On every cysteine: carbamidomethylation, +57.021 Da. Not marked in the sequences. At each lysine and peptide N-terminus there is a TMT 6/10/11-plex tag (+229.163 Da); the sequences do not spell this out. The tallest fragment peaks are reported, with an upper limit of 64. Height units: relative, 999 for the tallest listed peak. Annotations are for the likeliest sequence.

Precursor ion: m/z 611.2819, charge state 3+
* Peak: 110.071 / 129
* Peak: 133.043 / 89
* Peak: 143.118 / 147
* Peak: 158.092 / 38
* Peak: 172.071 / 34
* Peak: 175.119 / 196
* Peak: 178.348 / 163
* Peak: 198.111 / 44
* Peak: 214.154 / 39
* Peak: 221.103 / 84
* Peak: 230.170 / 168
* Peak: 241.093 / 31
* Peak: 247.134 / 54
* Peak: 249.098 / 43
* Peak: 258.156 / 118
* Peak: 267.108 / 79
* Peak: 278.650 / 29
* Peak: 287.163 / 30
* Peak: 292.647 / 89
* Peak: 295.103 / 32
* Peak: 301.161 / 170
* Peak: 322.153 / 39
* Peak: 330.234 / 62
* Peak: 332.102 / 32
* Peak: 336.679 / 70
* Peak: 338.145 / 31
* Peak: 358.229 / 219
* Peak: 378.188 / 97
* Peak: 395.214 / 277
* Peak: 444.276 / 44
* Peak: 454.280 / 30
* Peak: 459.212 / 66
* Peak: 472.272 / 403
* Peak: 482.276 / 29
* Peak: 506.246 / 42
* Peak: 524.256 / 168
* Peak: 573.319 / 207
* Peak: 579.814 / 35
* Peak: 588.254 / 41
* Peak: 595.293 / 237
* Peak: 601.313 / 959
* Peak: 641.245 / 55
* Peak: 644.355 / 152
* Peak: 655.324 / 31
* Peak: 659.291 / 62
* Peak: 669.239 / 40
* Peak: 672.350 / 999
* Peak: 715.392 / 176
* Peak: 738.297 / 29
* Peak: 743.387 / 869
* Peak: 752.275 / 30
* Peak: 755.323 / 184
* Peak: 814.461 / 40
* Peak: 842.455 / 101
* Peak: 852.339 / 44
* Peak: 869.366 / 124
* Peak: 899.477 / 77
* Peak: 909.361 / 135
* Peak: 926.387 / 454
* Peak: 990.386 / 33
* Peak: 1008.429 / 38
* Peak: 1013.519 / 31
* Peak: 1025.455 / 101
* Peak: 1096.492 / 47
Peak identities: 175.119: y1+ | 322.153: y2+ | 459.212: y3+ | 588.254: y4+ | 659.291: y5+ | 990.386: y8+ | 358.229: b1+ | 472.272: b2+ | 601.313: b3+ | 672.350: b4+ | 743.387: b5+ | 842.455: b6+ | 899.477: b7+ | 1013.519: b8+ | 158.092: y1-NH3+ | 258.156: y2-CH4SO+ | 395.214: y3-CH4SO+ | 524.256: y4-CH4SO+ | 595.293: y5-CH4SO+ | 755.323: y6-CH4SO+ | 869.366: y7-CH4SO+ | 926.387: y8-CH4SO+ | 1025.455: y9-CH4SO+ | 1096.492: y10-CH4SO+ | 655.324: b4-NH3+ | 330.234: a1+ | 444.276: a2+ | 573.319: a3+ | 644.355: a4+ | 715.392: a5+ | 814.461: a6+ | 172.071: internal GN | 249.098: internal EH-H2O | 267.108: internal EH | 332.102: internal GNC | 338.145: internal AEH | 110.071: imm(H) | 133.043: imm(C(cam)) | 230.170: tag ion
Peptide call: QNEAAVGNCAEHM[Oxidation]R - very strong
Molecular formula: C69[13C]4H119N24[15N]O26S2
Calculated mass: 1830.8304 Da
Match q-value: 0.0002
From protein: Coiled-coil-helix-coiled-coil-helix domain-containing protein 5 (CHCHD5, Q9BSY4)
Protein's organism: Homo sapiens
Measured neutral mass: 1830.824 Da
Order not fixed by the main ion series: none

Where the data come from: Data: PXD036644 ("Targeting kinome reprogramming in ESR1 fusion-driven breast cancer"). The study's record names Homo sapiens and Mus musculus. Experimental condition: material: patient-derived xenograft tumor; clinical group: ER-positive breast cancer; fraction: 05. Enzymatic digestion was performed using trypsin. Instrument: LTQ Orbitrap; fragmentation: HCD.